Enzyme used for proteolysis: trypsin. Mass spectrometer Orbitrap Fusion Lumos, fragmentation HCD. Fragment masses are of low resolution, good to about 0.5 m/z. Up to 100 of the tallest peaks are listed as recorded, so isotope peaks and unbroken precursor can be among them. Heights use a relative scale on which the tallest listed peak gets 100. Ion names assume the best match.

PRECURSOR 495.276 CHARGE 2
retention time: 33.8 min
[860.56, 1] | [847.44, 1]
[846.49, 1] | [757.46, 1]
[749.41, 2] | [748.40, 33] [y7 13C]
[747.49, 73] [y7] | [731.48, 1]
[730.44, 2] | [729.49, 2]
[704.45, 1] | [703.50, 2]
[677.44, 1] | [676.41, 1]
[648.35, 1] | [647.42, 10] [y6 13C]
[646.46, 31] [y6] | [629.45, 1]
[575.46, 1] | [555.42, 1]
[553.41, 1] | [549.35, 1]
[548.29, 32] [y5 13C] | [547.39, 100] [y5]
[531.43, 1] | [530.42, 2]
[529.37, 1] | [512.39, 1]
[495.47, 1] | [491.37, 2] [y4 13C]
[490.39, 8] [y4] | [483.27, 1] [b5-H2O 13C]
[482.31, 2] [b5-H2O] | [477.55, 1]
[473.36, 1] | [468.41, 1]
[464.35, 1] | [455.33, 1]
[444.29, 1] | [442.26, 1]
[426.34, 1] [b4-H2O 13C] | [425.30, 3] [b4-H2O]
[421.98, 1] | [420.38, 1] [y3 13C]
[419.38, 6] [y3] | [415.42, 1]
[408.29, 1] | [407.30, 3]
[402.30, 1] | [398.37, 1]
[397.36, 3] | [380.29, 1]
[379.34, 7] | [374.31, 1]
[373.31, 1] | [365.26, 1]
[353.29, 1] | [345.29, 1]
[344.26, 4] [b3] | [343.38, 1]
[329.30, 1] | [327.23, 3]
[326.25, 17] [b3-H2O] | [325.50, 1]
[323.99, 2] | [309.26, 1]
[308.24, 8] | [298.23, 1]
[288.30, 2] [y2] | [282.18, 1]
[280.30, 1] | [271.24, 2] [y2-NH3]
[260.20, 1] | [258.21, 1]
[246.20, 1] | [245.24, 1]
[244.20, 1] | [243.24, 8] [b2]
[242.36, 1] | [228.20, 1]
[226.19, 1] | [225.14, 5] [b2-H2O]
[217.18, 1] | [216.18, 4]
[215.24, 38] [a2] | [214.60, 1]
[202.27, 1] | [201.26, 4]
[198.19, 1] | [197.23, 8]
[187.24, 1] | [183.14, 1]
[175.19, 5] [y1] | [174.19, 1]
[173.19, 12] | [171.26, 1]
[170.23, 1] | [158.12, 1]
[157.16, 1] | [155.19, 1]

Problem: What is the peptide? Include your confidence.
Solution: EITVGAMLR
Confidence: high, 99%
Other possibilities: n/a

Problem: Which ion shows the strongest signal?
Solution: The ion y5 gives the peak at m/z 547.39; it corresponds to the last 5 residues (GAMLR), charge 1+.